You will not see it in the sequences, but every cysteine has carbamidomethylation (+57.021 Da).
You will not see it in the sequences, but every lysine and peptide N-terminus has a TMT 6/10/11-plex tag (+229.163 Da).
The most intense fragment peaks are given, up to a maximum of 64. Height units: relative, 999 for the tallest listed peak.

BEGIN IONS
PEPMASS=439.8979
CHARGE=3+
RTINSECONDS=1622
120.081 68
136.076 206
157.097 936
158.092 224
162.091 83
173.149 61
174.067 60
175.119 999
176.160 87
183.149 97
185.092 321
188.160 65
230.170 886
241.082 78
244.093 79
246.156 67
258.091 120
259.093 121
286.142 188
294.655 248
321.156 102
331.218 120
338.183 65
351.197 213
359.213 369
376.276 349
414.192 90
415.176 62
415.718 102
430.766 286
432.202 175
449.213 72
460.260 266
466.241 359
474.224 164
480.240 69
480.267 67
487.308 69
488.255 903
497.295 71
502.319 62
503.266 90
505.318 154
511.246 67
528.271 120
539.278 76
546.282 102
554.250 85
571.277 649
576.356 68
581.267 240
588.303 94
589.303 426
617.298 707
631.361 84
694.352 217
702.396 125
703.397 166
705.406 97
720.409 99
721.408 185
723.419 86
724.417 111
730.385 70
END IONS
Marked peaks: 175.119 = y1 +R; 331.218 = y2 +R; 588.303 = y4 +PC; 294.655 = y4 2+; 351.197 = y5 2+ +I; 415.718 = y6 2+ +E; 480.240 = y7 2+ +E; 359.213 = b1 +E; 488.255 = b2 +E; 617.298 = b3 +E; 730.385 = b4 +I; 158.092 = y1-NH3; 474.224 = y3-NH3; 571.277 = y4-NH3; 286.142 = y4-NH3 2+; 460.260 = a2; 589.303 = a3; 241.082 = internal-EE-H2O; 258.091 = internal-PC; 259.093 = internal-EE; 414.192 = internal-PCR; 230.170 = whole tag
Proposed peptide: EEEIPCRR (secure, 99%)
Molecular formula: C51[13C]4H93N16[15N]O18S
Matched intensity: 54%
Backbone bonds with an ion: 6 of 7
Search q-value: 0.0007
From protein: Disks large-associated protein 2 (Dlgap2, Q8BJ42)
Location: 428-435
Protein's organism: Mus musculus
Observed mass: 1316.672 Da
Order not shown by the fragments: P5-C6

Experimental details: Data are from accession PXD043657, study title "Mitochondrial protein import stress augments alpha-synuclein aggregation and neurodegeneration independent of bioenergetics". The biological material was derived from Mus musculus. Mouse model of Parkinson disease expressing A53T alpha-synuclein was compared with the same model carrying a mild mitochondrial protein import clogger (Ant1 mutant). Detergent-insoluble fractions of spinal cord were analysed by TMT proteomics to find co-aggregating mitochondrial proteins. Recorded for this sample: material: spinal cord, Triton X-100 insoluble fraction; extract: 0.5% Triton X-100 insoluble fraction. enzyme=trypsin. The data come from Orbitrap Fusion Lumos.